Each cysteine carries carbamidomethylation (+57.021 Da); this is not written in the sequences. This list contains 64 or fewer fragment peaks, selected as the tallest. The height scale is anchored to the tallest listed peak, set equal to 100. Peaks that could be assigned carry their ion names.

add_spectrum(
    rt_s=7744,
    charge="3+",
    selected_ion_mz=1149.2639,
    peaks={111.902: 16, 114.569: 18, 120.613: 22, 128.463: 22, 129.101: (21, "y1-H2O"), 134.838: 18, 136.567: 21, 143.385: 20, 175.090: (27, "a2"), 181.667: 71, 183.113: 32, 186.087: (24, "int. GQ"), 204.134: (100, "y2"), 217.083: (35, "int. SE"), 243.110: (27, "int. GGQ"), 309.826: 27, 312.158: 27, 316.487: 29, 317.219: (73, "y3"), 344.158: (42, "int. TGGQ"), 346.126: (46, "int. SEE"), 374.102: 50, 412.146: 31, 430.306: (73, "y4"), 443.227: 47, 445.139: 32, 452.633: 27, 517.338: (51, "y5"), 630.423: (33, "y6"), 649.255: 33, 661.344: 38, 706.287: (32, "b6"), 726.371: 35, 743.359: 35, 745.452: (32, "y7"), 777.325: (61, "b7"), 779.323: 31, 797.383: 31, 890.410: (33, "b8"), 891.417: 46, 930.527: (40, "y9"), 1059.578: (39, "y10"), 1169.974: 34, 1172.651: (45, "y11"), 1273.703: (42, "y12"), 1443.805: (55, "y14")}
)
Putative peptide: AMLQDM[Oxidation]AILTGGQVISEEVGLTLENADLSLLGK
Confidence: 60%
Competing matches: AM[Oxidation]LQDMAILTGGQVISEEVGLTLENADLSLLGK (prob. 30%)
Positional isomers that this scan does not fully resolve.
Organism: Mycobacterium tuberculosis

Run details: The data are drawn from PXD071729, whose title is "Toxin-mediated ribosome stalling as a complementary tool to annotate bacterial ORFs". Derived from Mycobacterium tuberculosis H37Rv. The digest was prepared with trypsin. Instrument = Orbitrap Eclipse.